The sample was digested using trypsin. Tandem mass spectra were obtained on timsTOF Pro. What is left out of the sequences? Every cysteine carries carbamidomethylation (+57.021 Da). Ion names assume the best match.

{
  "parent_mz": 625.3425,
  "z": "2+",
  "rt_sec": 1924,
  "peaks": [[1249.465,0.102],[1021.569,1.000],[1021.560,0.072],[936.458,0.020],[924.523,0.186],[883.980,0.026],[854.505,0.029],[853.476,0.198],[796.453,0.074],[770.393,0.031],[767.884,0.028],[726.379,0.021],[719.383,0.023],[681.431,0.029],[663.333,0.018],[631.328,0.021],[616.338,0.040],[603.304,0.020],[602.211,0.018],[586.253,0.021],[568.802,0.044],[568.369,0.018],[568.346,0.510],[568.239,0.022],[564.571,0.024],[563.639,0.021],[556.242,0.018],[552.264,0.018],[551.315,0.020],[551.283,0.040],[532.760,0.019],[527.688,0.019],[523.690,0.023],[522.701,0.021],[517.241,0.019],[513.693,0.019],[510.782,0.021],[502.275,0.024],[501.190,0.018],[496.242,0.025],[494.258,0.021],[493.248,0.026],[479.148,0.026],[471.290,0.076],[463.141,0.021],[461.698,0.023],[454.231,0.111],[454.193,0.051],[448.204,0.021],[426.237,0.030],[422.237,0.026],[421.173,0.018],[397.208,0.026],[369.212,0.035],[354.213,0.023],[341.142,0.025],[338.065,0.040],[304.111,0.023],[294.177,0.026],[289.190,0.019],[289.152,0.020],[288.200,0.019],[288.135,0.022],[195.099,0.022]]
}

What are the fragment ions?
369.212: a(4), 397.208: b(4), 426.237: a(5), 454.231: b(5), 471.290: y(5), 551.283: internal-PAGDIP, 551.315: y(6)-NH3, 568.346: y(6), 568.802: y(12)++, 616.338: parent-H2O++, 681.431: y(7), 796.453: y(8), 853.476: y(9), 924.523: y(10), 1021.569: y(11)

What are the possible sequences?
- LDPAGDIPPVAGK: 0.99